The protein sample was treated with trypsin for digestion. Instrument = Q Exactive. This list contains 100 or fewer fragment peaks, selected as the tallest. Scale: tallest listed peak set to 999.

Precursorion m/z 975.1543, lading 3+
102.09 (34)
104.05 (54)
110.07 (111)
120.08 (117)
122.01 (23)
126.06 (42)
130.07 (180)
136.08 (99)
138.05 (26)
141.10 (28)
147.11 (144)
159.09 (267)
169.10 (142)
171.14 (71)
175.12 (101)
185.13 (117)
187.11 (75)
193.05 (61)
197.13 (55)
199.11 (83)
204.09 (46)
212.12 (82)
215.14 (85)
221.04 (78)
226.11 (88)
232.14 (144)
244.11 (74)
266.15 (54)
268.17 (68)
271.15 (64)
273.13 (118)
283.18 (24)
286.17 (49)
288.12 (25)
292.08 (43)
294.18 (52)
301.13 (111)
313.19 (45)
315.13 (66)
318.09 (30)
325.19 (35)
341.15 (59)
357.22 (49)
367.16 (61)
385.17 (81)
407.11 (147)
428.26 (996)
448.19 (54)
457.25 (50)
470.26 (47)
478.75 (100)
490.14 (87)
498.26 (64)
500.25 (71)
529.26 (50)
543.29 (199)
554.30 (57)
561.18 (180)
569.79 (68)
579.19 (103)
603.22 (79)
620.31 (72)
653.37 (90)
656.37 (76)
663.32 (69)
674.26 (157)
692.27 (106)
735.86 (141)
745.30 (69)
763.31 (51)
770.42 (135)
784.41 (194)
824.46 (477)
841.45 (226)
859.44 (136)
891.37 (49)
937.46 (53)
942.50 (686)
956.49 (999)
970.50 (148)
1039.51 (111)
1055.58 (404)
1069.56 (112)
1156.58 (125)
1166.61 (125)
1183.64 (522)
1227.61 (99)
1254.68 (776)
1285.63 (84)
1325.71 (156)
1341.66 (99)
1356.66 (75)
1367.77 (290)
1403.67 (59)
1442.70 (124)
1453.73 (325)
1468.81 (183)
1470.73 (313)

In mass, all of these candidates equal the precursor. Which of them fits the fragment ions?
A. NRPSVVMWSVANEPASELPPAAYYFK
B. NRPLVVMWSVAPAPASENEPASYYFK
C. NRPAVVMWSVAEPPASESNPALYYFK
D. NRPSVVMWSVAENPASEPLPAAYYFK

Candidate A. How many b and y ions match? 22 for A, 5 for B, 5 for C and 19 for D.

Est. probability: 0.99
Ion assignments: 104.05 (M immonium), 120.08 (F immonium), 136.08 (Y immonium), 147.11 (y1), 159.09 (W immonium), 266.15 (PPA internal), 268.17 (SVV-H2O internal), 271.15 (b2), 286.17 (SVV internal), 288.12 (ASE internal), 294.18 (y2), 315.13 (ANE internal), 341.15 (NEP internal), 385.17 (EPAS internal), 457.25 (y3), 478.75 (y8 2+), 498.26 (PASEL internal), 500.25 (PPAAY internal), 529.26 (b9 2+), 554.30 (b5), 569.79 (b10-H2O 2+), 620.31 (y4), 653.37 (b6), 663.32 (PPAAYY internal), 735.86 (b13 2+), 784.41 (b7), 859.44 (y7), 942.50 (a8), 956.49 (y8), 970.50 (b8), 1039.51 (b9-H2O), 1069.56 (y9), 1156.58 (b10), 1227.61 (b11), 1285.63 (y11), 1341.66 (b12), 1356.66 (y12), 1453.73 (y13), 1470.73 (b13)